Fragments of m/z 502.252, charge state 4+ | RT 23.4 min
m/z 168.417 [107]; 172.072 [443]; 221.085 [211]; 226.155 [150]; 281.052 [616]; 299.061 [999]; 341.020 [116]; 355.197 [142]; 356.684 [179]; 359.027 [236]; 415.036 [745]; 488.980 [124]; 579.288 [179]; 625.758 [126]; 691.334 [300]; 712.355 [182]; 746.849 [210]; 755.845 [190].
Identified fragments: 172.07 = b2, 226.16 = y2-H2O, 355.20 = internal PKE, 356.68 = y6 2+, 579.29 = y15 3+, 691.33 = y12 2+, 712.36 = y6, 746.85 = y13-H2O 2+, 755.85 = y13 2+
First choice: GNVPKEPAKEEDHHHGPK [good]
Modifications: none; Formula: C86H132N28O28; Monoisotopic mass: 2004.9766 Da; Cleavages seen: 5 of 17; From protein: Interferon-activable protein 204 (Ifi204, P0DOV2); Residues: 416-433; Species: Mus musculus; Residues the ladder does not order: G1-N2, P4-K5, P7-D12, H13-K18

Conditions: The sample derives from Mus musculus. Protein digestion was performed with trypsin. Acquisition: HCD on Orbitrap Exploris 480.